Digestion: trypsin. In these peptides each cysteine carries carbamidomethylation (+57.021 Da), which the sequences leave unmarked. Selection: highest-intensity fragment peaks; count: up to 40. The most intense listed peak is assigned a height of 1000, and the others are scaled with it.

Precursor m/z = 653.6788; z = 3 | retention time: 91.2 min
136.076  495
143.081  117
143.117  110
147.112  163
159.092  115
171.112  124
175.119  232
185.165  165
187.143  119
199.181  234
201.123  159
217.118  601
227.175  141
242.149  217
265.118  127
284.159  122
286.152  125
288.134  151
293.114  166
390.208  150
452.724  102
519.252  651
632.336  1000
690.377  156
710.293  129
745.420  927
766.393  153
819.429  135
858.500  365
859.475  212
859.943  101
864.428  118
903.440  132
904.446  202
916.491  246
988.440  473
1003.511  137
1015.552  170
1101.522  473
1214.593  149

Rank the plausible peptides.
AAVADMKDGEIILLENTR
Posterior probability: 95%
Other contenders: none

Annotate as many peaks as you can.
175.119 y(1) +R | 390.208 y(3) +NT | 519.252 y(4) +E | 632.336 y(5) +L | 745.420 y(6) +L | 858.500 y(7) +I | 143.081 b(2) +AA | 242.149 b(3) +V | 988.440 b(10) | 1101.522 b(11) +I | 143.117 internal AV-CO | 171.112 internal AV | 199.181 internal II-CO | 227.175 internal II